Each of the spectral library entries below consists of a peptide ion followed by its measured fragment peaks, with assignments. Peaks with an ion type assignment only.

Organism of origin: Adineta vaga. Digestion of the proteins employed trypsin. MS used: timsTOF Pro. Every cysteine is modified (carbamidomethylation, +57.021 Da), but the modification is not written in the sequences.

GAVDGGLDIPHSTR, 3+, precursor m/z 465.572
• 299.159;2 y5 2+
• 315.167;7 a4
• 343.162;9 b4
• 363.196;3 y3
• 459.573;4 parent-H2O 3+
• 500.262;6 y4
• 526.780;3 y10 2+
• 580.284;3 y5-NH3
• 597.311;100 y5
• 633.827;4 y12 2+
• 692.391;4 y6-H2O
• 710.395;11 y6
• 825.420;29 y7
Conf.: confident

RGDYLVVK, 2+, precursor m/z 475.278
• 246.182;3 y2
• 329.159;16 b3
• 464.228;2 a4
• 492.221;45 b4
• 577.311;38 a5
• 588.281;12 b5-NH3
• 605.306;100 b5
• 621.397;1 y5
• 676.379;76 a6
• 687.347;7 b6-NH3
• 704.374;91 b6
• 775.448;36 a7
• 786.412;2 b7-NH3
• 803.444;21 b7
Conf.: confident